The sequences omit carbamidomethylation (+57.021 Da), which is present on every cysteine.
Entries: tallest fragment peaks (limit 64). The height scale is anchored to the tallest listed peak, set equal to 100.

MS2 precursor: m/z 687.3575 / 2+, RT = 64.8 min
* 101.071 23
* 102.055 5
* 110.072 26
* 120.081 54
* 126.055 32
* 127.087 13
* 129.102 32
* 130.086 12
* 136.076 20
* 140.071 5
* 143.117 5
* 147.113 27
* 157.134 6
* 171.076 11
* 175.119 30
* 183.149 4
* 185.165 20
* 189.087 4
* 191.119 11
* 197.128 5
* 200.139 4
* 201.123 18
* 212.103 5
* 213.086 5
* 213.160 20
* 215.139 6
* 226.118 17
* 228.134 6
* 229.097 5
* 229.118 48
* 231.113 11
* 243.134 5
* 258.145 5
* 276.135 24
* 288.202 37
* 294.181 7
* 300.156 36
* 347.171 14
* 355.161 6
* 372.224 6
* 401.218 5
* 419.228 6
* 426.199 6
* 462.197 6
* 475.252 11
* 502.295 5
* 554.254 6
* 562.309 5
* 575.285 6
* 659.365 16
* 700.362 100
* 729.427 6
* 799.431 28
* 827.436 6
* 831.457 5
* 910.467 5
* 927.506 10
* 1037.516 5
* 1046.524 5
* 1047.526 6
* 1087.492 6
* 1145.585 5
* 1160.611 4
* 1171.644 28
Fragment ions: 147.113 = y1, 475.252 = y4, 700.362 = y6, 799.431 = y7, 1145.585 = y10, 229.118 = b2, 300.156 = b3, 575.285 = b5, 129.102 = y1-H2O, 130.086 = y1-NH3, 258.145 = y2-NH3, 910.467 = y8-NH3, 201.123 = a2, 347.171 = int(AFQ), 355.161 = int(PQE), 426.199 = int(PQEA), 462.197 = int(DAFQ), 554.254 = int(PQEAQ), 101.071 = imm(Q), 102.055 = imm(E), 120.081 = imm(F)
First choice: IDAFQVPQEAQK, firm, 99%
Organism: Homo sapiens
Precursor neutral mass: 1372.700 Da
Residues whose order the peaks leave open: I1-D2, F4-Q5, P7-Q8, E9-Q11

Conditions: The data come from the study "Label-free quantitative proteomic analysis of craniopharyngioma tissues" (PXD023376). Taxonomy: Homo sapiens. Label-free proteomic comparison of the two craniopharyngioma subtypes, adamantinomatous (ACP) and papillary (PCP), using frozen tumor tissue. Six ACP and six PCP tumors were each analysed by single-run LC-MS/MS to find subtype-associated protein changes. Recorded for this sample: material: tumor tissue; clinical group: adamantinomatous craniopharyngioma. Proteolytic enzyme: trypsin. Acquired on Q Exactive Plus with HCD.